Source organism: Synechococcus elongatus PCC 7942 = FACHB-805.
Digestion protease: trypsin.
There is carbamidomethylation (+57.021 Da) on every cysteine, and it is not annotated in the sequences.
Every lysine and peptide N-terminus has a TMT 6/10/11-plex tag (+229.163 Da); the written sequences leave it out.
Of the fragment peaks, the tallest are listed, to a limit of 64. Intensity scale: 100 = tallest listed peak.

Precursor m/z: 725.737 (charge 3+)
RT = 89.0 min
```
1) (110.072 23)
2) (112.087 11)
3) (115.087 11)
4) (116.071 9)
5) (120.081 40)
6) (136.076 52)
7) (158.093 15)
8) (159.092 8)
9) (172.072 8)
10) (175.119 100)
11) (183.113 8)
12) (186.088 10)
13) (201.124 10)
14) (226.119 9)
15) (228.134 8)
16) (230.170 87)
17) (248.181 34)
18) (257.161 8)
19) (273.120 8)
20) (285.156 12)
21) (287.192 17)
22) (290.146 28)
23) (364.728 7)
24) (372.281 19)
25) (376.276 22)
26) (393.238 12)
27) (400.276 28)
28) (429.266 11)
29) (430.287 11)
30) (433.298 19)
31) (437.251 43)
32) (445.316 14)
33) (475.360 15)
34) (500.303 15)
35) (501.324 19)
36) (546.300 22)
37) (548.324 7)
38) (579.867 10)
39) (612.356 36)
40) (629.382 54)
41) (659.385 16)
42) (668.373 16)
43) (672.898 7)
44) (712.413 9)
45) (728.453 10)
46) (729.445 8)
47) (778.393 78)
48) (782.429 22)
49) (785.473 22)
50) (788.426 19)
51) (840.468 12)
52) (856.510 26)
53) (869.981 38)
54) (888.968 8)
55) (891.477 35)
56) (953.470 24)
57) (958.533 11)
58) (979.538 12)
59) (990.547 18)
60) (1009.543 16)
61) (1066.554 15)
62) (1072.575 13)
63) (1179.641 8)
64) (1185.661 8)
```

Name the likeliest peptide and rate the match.
GLPDLDRLLGGSISDYVR
Estimated probability: 90%

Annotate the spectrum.
175.119 y1; 437.251 y3; 953.470 y9; 1066.554 y10; 1179.641 y11; 668.373 y12^2+; 782.429 y14^2+; 287.192 b1; 400.276 b2; 612.356 b4; 840.468 b6; 712.413 b12^2+; 869.981 b15^2+; 158.093 y1-NH3; 257.161 y2-NH3; 979.538 b7-NH3; 372.281 a2; 228.134 LGG internal; 112.087 imm(R-NH3); 136.076 imm(Y); 230.170 cleaved tag

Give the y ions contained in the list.
y1, y3, y9, y10, y11, y12 and y14.

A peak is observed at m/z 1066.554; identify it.
It is y10 at m/z 1066.554: the last 10 residues (LGGSISDYVR), charge 1+.